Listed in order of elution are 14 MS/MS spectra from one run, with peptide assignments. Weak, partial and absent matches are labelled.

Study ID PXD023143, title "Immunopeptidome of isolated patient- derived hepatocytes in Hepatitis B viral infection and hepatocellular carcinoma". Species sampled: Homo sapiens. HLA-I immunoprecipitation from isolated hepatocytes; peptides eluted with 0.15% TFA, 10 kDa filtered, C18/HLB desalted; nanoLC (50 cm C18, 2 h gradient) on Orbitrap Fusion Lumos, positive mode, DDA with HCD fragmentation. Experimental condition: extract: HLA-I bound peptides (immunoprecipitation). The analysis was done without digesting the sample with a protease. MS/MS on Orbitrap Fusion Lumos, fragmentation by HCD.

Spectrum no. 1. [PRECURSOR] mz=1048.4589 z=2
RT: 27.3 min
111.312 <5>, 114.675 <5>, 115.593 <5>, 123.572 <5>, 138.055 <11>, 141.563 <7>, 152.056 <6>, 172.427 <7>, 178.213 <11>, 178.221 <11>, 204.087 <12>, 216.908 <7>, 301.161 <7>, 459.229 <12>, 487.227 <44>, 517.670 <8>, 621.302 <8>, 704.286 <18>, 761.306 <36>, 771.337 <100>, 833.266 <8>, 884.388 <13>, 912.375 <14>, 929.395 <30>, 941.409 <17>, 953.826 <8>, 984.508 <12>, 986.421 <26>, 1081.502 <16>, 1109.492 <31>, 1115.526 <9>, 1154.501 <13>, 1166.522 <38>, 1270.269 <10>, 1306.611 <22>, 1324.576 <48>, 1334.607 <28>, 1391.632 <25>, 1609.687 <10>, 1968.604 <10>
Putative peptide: no confident match

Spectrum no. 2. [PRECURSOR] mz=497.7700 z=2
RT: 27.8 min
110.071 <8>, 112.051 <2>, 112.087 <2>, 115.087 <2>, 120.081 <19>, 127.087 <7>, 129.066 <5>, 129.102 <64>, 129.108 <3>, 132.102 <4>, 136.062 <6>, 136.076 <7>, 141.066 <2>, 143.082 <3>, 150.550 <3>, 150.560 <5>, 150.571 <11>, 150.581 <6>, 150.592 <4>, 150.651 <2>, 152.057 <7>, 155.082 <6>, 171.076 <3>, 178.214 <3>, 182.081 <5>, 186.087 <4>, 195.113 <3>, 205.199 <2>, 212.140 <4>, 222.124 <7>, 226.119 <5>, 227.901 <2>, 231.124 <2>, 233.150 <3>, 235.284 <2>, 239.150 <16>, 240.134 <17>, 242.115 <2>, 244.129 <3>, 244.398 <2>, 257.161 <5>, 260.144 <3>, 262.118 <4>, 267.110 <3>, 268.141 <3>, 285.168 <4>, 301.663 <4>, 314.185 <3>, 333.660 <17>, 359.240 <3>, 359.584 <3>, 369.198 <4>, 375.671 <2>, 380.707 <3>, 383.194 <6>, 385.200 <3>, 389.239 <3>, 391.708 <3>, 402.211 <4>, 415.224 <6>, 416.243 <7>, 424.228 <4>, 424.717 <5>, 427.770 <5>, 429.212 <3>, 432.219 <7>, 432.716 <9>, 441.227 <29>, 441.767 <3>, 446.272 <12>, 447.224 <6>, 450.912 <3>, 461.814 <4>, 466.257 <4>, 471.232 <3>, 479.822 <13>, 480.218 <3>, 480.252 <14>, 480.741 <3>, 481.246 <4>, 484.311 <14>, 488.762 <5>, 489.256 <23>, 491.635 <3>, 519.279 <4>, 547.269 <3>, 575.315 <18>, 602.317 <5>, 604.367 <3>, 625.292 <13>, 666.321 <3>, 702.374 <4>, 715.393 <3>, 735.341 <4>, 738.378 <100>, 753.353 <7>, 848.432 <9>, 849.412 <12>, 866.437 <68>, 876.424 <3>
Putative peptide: KQYESARI
Probability correct: 0.95
Share of listed intensity explained: 40%
Backbone bonds with an ion: 6 of 7
Source protein: Arfaptin-1 (ARFIP1, P53367)
Location: 258-265
Organism: Homo sapiens
Marked peaks: 112.087: Imm-R-NH3; 132.102: y1; 136.076: Imm-Y; 239.150: b2-H2O; 240.134: b2-NH3; 257.161: b2; 359.240: y3; 402.211: b3-H2O; 424.717: y7-H2O^2+; 432.219: b7^2+; 446.272: y4; 488.762: p-H2O^2+; 489.256: p-NH3^2+; 575.315: y5; 738.378: y6; 848.432: y7-H2O; 849.412: y7-NH3; 866.437: y7

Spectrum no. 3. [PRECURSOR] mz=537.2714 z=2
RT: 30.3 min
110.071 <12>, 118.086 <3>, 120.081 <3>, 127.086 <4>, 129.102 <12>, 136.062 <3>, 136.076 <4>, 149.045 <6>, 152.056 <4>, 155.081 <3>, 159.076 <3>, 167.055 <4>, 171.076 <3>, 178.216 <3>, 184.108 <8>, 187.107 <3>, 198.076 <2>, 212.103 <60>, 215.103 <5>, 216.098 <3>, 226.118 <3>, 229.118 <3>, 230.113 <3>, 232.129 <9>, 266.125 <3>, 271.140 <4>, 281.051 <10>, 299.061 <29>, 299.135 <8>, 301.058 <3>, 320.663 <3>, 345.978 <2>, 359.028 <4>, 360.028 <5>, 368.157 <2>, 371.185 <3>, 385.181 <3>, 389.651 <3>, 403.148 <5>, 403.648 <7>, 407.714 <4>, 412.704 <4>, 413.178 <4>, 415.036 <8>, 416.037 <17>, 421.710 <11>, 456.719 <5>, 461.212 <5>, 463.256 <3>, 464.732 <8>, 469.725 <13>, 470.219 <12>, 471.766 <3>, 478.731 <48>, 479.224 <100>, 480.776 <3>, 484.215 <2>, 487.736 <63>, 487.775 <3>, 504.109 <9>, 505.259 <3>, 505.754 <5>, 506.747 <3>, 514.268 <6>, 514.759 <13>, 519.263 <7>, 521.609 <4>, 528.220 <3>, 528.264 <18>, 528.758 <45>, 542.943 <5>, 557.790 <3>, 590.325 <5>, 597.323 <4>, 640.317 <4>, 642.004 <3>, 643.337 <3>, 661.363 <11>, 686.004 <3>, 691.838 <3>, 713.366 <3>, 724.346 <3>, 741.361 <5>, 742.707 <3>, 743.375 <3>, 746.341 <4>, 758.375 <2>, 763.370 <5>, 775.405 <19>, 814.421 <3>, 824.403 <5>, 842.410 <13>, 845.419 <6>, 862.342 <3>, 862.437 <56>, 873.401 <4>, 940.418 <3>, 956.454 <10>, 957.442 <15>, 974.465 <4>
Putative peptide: no peptide assigned

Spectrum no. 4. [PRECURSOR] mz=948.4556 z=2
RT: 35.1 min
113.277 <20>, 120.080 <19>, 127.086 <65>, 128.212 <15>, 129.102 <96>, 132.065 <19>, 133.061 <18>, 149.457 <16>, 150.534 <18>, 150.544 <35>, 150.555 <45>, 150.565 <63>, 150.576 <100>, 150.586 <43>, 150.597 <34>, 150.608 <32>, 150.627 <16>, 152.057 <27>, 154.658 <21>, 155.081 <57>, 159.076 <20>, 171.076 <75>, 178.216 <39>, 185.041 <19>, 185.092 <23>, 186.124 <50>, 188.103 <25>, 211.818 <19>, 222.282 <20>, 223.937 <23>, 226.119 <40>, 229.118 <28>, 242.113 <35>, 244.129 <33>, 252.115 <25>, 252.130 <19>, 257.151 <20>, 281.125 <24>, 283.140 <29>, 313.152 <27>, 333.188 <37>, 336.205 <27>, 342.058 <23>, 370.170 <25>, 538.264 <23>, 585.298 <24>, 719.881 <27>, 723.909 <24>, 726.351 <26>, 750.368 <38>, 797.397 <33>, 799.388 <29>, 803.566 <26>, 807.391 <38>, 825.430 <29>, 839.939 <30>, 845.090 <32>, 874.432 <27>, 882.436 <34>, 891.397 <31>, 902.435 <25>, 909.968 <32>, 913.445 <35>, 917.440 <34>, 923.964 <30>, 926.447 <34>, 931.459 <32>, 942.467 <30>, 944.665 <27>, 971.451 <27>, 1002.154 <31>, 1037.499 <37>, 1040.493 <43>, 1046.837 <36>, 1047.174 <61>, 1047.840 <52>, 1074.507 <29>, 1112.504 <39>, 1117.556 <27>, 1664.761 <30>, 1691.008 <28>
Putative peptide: unidentified

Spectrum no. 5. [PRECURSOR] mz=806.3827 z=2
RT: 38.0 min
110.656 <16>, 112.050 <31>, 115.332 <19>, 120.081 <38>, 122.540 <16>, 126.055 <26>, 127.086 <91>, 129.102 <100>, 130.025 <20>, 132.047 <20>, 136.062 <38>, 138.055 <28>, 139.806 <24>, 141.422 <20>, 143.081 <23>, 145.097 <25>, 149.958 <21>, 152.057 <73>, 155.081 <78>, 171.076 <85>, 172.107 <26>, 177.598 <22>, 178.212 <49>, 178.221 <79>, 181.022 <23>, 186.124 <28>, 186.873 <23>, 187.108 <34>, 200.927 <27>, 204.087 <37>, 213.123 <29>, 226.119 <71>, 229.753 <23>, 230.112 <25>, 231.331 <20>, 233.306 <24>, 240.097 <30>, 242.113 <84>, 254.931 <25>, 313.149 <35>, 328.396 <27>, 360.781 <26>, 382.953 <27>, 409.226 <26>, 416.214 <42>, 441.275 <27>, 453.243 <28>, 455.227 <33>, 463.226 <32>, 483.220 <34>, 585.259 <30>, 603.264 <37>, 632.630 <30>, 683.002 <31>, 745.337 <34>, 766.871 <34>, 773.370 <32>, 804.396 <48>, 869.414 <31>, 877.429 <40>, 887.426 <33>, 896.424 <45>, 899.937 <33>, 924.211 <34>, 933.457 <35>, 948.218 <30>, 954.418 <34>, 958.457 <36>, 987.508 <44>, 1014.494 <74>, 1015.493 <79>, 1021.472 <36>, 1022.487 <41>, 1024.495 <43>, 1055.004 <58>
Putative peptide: unassigned

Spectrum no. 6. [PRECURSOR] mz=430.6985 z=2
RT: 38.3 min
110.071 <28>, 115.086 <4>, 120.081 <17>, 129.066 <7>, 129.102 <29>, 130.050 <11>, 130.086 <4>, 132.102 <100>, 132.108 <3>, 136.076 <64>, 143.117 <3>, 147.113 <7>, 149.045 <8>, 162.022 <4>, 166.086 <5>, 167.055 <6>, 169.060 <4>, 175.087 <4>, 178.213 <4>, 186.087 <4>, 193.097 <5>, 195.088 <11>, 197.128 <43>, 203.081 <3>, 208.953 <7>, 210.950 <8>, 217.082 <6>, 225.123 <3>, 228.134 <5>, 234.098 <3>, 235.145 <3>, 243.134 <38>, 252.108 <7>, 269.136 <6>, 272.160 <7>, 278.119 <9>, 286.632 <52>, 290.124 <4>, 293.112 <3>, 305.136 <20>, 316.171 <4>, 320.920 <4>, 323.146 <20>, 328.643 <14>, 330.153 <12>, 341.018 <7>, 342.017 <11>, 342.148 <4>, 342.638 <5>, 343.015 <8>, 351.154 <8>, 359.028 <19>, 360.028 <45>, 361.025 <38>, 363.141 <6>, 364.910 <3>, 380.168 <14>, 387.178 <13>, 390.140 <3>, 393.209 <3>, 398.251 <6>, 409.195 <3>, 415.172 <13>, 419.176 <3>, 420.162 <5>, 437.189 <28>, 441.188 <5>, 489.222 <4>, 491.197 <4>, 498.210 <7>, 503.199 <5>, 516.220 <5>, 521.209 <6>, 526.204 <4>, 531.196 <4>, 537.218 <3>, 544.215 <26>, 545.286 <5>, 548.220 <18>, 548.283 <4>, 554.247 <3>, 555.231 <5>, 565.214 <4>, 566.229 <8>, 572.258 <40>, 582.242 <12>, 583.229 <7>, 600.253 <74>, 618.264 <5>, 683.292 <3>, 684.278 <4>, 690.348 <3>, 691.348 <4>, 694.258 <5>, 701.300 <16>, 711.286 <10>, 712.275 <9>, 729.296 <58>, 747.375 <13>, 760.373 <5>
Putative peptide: GQHGGYEI
Probability correct: 0.95
Share of listed intensity explained: 48%
Backbone bonds with an ion: 6 of 7
Source protein: Kinesin light chain 2 (KLC2, Q9H0B6)
Location: 187-194
Organism: Homo sapiens
Marked peaks: 110.071: Imm-H; 132.102: y1; 136.076: Imm-Y; 169.060: b2-NH3; 186.087: b2; 195.088: int. HG; 243.134: y2-H2O; 252.108: int. HGG; 293.112: int. YE; 305.136: b3-H2O; 323.146: b3; 363.141: b4-NH3; 380.168: b4; 409.195: a5; 415.172: int. HGGY; 419.176: b5-H2O; 420.162: b5-NH3; 437.189: b5; 572.258: a6; 582.242: b6-H2O; 583.229: b6-NH3; 600.253: b6; 701.300: a7; 711.286: b7-H2O; 712.275: b7-NH3; 729.296: b7

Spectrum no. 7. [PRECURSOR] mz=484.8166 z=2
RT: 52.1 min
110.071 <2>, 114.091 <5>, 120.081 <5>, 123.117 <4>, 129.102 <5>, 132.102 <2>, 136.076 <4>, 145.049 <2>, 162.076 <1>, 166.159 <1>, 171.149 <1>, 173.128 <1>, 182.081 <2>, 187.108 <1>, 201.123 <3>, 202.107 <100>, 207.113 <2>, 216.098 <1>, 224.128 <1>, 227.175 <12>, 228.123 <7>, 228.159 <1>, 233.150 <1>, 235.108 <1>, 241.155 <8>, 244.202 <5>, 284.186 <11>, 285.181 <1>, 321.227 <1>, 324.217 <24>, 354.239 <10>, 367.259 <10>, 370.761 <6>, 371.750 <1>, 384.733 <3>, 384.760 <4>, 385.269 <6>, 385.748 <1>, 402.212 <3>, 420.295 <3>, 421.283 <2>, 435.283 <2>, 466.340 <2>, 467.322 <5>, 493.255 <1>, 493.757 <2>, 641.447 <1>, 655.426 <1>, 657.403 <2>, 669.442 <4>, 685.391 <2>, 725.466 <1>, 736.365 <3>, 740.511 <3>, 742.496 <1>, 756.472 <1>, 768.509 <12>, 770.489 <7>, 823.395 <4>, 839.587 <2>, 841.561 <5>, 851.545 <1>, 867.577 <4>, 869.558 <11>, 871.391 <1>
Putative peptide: VTLRGKPVV
Probability correct: 0.50
Marked peaks: 173.128: a2; 201.123: b2; 384.760: y7^2+; 435.283: y8^2+; 655.426: b6; 768.509: y7; 851.545: b8; 869.558: y8

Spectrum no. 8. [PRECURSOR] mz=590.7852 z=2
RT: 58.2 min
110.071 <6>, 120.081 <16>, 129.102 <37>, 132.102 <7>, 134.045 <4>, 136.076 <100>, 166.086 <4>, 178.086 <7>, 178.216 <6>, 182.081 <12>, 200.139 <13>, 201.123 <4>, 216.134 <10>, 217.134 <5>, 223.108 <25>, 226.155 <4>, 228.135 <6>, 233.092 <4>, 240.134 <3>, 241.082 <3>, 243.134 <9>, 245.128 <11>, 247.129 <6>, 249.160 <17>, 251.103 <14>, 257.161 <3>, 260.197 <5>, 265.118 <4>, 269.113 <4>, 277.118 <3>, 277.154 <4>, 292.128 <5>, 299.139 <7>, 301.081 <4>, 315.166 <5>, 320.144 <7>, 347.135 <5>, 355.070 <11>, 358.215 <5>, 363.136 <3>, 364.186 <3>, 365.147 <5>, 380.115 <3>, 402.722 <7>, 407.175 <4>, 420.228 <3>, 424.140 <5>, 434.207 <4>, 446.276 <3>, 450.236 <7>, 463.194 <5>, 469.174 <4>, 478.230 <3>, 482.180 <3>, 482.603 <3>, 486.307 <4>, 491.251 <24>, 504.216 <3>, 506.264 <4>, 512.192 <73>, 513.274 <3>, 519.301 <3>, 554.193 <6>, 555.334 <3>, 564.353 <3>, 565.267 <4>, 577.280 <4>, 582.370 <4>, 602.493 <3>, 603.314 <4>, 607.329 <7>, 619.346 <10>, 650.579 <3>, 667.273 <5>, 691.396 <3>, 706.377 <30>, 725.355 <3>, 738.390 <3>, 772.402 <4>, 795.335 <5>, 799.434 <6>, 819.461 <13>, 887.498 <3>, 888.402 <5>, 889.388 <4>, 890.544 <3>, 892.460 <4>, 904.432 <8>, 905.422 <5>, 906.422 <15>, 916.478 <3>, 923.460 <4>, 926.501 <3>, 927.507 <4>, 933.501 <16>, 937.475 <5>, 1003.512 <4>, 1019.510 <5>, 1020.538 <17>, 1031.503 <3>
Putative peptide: not identified

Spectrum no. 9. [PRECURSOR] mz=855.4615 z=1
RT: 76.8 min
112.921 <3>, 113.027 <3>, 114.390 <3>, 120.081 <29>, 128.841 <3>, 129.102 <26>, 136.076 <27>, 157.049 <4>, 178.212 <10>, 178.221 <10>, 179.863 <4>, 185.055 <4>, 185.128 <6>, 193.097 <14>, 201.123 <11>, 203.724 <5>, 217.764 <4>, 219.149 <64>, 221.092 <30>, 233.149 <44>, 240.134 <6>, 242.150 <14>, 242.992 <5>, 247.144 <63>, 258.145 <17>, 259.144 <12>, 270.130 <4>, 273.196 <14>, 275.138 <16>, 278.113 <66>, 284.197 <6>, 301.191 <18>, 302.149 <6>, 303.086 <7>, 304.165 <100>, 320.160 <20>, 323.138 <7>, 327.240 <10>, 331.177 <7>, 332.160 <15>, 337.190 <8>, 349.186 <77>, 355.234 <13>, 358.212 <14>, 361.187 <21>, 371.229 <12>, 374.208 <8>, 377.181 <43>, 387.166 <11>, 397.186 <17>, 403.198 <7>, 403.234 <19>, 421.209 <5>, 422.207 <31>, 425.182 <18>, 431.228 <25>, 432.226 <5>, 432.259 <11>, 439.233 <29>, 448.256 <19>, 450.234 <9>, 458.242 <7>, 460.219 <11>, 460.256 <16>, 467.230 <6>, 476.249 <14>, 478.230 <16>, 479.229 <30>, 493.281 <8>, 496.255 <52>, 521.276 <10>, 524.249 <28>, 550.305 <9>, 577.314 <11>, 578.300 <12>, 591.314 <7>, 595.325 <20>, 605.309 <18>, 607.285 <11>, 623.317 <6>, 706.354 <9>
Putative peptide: FVGYGVTL
Probability correct: 0.85
Share of listed intensity explained: 47%
Backbone bonds with an ion: 5 of 7
Source protein: Microsomal glutathione S-transferase 1 (MGST1, P10620)
Location: 135-142
Organism: Homo sapiens
Marked peaks: 120.081: Imm-F; 136.076: Imm-Y; 219.149: a2; 233.149: y2; 240.134: int. GVT-H2O; 247.144: b2; 258.145: int. GVT; 278.113: int. GYG; 304.165: b3; 320.160: int. VGY; 371.229: y4-H2O; 377.181: int. VGYG; 421.209: int. YGVT; 439.233: a4; 467.230: b4; 496.255: a5; 524.249: b5; 591.314: y6-H2O; 595.325: a6; 605.309: b6-H2O; 623.317: b6; 706.354: b7-H2O

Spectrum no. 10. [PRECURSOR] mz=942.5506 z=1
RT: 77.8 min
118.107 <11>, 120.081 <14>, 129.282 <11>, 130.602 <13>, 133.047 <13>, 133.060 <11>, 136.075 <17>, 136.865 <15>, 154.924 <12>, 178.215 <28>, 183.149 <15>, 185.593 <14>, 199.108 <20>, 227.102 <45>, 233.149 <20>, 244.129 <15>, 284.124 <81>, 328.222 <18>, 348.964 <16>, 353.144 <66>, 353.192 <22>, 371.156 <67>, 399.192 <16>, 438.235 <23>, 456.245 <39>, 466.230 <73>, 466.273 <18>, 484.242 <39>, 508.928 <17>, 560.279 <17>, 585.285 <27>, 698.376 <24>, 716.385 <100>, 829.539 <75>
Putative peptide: PEGSITLII
Probability correct: 0.90
Share of listed intensity explained: 49%
Backbone bonds with an ion: 6 of 8
Source protein: Inter-alpha-trypsin inhibitor heavy chain H4 (ITIH4, Q3T052)
Location: 374-382
Organism: Bos taurus
Marked peaks: 199.108: a2; 227.102: b2; 284.124: b3; 328.222: int. ITL; 353.144: b4-H2O; 371.156: b4; 456.245: a5; 466.230: b5-H2O; 484.242: b5; 585.285: b6; 698.376: b7

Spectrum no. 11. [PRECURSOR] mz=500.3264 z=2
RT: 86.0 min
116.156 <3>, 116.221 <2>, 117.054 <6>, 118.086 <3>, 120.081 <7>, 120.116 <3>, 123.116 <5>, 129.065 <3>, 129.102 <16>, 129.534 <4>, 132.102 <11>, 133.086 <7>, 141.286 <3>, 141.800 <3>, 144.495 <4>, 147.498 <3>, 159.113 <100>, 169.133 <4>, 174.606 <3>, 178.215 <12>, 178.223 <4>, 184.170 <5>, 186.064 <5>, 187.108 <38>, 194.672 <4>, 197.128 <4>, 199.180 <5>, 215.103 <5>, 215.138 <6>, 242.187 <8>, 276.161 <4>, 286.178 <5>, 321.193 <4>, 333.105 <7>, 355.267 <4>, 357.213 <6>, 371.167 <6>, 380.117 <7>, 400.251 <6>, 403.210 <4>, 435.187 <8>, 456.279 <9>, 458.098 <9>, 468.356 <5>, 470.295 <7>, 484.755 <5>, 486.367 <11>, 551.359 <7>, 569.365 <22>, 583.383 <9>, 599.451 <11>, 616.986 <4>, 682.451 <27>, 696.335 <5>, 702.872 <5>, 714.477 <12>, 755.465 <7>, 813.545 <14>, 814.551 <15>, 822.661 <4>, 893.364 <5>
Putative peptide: SVVDIKLLL
Probability correct: 0.95
Share of listed intensity explained: 43%
Backbone bonds with an ion: 6 of 8
Source protein: Small G protein signaling modulator 3 (SGSM3, Q96HU1)
Location: 287-295
Organism: Homo sapiens
Marked peaks: 132.102: y1; 159.113: a2; 187.108: b2; 286.178: b3; 357.213: int. DIK; 456.279: int. VDIK; 468.356: y4-H2O; 470.295: int. DIKL; 486.367: y4; 599.451: y5; 714.477: y6; 755.465: b7; 813.545: y7

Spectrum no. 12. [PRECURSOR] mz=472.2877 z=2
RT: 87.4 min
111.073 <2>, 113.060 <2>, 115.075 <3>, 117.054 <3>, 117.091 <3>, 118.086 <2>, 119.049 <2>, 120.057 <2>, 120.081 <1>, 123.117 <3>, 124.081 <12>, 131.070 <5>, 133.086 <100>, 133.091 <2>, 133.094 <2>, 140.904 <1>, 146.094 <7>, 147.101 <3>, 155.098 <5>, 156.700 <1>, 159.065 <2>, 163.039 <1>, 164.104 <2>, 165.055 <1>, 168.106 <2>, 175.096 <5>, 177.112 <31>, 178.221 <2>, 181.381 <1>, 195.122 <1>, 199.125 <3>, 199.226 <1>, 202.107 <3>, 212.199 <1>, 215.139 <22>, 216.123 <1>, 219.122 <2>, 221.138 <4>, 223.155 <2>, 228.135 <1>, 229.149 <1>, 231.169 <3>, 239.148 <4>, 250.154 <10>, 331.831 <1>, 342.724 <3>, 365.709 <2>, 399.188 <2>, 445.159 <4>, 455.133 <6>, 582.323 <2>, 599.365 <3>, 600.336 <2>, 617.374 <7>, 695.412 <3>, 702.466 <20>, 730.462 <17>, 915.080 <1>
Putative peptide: no peptide assigned

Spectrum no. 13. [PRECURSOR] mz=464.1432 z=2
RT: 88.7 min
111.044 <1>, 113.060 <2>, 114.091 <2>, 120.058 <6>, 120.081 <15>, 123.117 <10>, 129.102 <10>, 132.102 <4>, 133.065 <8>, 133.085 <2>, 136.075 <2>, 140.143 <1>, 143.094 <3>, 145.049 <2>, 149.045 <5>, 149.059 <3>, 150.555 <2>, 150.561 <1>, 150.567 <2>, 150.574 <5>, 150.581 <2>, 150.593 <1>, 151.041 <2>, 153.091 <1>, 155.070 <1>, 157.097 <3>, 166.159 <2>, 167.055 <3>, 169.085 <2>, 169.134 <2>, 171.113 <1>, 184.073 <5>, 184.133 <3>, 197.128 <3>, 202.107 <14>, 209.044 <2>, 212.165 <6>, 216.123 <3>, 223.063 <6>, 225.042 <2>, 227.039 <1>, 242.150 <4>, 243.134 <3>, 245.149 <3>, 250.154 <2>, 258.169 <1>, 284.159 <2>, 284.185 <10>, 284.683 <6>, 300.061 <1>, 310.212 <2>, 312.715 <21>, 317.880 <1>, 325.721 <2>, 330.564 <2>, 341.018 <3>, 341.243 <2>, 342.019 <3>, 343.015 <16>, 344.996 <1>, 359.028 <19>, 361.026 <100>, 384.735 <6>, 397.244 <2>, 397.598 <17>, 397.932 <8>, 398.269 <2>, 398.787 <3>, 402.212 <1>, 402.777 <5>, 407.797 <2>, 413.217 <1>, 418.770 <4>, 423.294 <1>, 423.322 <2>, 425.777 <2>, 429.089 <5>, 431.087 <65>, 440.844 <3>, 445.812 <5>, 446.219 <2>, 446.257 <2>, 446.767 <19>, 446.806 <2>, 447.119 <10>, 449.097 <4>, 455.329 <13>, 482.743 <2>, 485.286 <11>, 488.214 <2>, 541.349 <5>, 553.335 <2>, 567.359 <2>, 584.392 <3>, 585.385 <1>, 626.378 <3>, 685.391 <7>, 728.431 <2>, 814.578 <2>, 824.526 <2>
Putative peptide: unidentified

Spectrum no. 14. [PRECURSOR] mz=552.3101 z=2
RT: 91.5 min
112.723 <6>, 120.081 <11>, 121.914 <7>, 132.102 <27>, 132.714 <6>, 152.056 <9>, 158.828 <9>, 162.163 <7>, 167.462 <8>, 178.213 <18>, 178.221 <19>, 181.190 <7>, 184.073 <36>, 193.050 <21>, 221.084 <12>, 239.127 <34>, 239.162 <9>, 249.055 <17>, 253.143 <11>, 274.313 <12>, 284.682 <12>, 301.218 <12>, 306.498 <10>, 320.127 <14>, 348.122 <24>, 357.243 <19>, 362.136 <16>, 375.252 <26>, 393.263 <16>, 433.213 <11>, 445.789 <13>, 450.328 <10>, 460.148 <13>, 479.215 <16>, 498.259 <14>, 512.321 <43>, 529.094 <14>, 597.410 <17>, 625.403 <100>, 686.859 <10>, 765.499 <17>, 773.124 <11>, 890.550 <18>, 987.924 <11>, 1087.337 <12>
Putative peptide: none found